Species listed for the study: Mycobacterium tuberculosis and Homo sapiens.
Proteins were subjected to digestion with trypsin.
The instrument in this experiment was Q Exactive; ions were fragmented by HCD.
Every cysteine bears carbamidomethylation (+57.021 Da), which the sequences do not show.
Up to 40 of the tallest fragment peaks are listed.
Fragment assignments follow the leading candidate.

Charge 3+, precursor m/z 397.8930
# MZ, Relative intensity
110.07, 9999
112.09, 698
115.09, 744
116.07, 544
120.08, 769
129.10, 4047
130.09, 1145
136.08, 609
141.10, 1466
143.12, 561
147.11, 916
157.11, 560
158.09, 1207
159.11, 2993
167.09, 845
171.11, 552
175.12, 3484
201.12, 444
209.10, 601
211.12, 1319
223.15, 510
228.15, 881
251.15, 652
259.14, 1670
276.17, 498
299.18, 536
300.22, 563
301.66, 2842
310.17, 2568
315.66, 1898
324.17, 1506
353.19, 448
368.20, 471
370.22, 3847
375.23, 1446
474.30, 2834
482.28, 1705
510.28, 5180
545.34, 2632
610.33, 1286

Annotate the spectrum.
175.12 y1; 276.17 y2; 375.23 y3; 474.30 y4; 545.34 y5; 228.15 b2; 299.18 b3; 510.28 b5; 324.17 b6^2; 157.11 y1-18; 158.09 y1-17; 259.14 y2-17; 211.12 b2-17; 315.66 b6-17^2; 482.28 a5; 143.12 int. AV-28; 171.11 int. AV; 201.12 int. VT; 209.10 int. HA; 110.07 imm. H; 112.09 imm. R-17

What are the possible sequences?
ARAPNHAVVTR (99%)